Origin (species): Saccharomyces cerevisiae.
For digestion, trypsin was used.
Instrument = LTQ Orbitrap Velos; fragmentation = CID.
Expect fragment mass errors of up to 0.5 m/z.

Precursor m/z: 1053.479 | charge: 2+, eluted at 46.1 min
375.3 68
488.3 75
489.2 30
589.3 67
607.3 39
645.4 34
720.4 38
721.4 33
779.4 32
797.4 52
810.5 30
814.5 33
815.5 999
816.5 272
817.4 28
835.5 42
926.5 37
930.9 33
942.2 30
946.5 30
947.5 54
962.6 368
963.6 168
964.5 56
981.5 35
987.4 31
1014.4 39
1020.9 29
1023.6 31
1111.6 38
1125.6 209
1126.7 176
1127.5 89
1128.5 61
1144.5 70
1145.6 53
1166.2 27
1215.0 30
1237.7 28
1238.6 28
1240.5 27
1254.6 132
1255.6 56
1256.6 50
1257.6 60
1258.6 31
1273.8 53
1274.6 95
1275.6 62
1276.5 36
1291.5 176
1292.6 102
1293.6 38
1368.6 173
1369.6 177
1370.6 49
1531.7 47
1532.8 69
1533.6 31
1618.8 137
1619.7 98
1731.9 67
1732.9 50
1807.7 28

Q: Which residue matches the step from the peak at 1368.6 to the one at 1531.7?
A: Spacing 163.1 -> tyrosine (Y), residue mass 163.1.

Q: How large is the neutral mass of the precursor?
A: Take the m/z, subtract 1.00728, multiply what remains by 2, and you get 2104.943 Da.

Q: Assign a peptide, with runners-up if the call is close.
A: NMELSYNEYFPETTSFK[+6.0201] (very high, 99%)

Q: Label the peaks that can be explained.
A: 375.3 is b3; 589.3 is y5; 720.4 is b6-H2O; 797.4 is y7-H2O; 815.5 is y7; 816.5 is y7 M+1; 835.5 is b7-NH3; 962.6 is y8; 963.6 is y8 M+1; 981.5 is b8; 1125.6 is y9; 1126.7 is y9 M+1; 1144.5 is b9; 1145.6 is b9 M+1; 1237.7 is y10-NH3; 1254.6 is y10; 1255.6 is y10 M+1; 1274.6 is b10-NH3; 1275.6 is b10-NH3 M+1; 1291.5 is b10; 1292.6 is b10 M+1; 1368.6 is y11; 1369.6 is y11 M+1; 1531.7 is y12; 1618.8 is y13 or b13; 1731.9 is y14; 1732.9 is y14 M+1

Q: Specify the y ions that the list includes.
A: y5, y7, y8, y9, y10, y11, y12 and y14.

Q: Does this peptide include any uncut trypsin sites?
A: Missed sites: 0.